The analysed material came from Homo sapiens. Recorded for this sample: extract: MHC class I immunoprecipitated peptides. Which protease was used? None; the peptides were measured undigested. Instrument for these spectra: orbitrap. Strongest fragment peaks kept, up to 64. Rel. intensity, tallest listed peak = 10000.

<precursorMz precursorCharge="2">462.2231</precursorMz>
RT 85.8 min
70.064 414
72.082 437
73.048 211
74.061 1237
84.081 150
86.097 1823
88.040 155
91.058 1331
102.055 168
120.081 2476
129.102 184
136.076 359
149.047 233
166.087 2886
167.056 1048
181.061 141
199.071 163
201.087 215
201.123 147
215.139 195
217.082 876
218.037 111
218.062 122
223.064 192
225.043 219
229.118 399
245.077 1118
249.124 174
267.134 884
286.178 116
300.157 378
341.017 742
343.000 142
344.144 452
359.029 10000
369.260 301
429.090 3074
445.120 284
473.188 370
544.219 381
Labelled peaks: 166.09 y1; 267.13 y2; 245.08 b2; 344.14 b3; 473.19 b4; 249.12 y2-H2O; 88.04 a1; 217.08 a2; 286.18 int. ALT; 300.16 int. VEA; 72.08 imm(V); 74.06 imm(T); 86.10 imm(L/I); 102.06 imm(E); 120.08 imm(F)
Leading candidate: DEVEALTF (0.99)
Modified residues: none
Formula: C41H62N8O16
Calculated mass: 922.4284 Da
Matched intensity: 39%
Protein: Striatin (STRN, O43815)
Residues: 394-401
Measured neutral mass: 922.432 Da
Residues whose order the peaks leave open: D1-E2, A5-L6